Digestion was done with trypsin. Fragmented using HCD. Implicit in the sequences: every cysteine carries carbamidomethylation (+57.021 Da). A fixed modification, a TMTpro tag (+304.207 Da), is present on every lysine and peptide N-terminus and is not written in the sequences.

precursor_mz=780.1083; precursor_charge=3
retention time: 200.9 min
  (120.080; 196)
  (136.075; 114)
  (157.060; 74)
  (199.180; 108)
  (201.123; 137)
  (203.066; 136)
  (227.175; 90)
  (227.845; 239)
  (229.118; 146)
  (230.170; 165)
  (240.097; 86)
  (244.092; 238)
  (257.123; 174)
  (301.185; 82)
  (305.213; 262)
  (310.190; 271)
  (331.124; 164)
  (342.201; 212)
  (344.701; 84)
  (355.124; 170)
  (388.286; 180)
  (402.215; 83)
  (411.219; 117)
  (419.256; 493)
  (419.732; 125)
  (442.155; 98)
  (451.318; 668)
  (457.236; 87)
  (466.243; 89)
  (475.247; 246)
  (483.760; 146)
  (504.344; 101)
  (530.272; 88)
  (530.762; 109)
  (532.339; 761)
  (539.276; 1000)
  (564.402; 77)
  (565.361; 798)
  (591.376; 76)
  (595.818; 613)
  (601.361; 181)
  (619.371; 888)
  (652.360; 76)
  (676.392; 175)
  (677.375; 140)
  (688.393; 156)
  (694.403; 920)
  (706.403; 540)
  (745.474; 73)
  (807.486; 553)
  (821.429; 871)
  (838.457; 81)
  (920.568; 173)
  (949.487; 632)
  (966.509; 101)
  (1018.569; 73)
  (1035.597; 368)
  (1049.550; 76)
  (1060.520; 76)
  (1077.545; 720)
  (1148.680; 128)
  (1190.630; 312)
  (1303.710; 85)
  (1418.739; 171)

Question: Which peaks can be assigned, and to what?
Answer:
  451.318 y_1+
  565.361 y_2+
  694.403 y_3+
  807.486 y_4+
  920.568 y_5+
  1035.597 y_6+
  1148.680 y_7+
  419.256 b_1+
  532.339 b_2+
  619.371 b_3+
  706.403 b_4+
  821.429 b_5+
  949.487 b_6+
  1077.545 b_7+
  1190.630 b_8+
  1303.710 b_9+
  1418.739 b_10+
  676.392 y_3-H2O+
  677.375 y_3-NH3+
  1018.569 y_6-NH3+
  601.361 b_3-H2O+
  688.393 b_4-H2O+
  1060.520 b_7-NH3+
  504.344 a_2+
  591.376 a_3+
  1049.550 a_7+
  199.180 LI-CO internal
  201.123 LS internal
  203.066 SD internal
  227.175 LI internal
  229.118 ID internal
  244.092 DQ internal
  257.123 QQ internal
  331.124 SDQ internal
  342.201 LID internal
  305.213 cleaved tag

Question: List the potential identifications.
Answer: NLSSDQQLIDLLENK
ID confidence: secure

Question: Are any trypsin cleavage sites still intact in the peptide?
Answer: Missed cleavages: none.

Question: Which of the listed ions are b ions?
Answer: b1, b2, b3, b4, b5, b6, b7, b8, b9 and b10.

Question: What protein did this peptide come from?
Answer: Chromodomain-helicase-DNA-binding protein 6 (CHD6, Q8TD26), residues 1837 to 1851.